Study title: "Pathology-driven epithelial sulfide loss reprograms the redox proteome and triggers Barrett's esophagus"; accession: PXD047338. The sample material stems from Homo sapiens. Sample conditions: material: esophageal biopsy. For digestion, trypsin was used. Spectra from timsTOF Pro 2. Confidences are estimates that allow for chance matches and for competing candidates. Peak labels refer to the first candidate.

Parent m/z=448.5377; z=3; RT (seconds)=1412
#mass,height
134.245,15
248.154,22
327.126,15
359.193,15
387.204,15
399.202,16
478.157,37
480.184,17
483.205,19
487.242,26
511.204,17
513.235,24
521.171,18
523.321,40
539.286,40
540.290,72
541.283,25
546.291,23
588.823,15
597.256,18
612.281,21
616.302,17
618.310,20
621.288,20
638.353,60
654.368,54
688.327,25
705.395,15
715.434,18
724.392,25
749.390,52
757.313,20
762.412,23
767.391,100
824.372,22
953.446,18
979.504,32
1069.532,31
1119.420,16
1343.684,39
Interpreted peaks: b4 478.157, y4 523.321, y5 638.353, y6-18 749.390, y6 767.391
ID: M[Oxidation]QDSVEDFKTK
Confidence: leaning, 70%
Could also be: anything else (doubtful, 30%)
Neutral mass: 1342.591 Da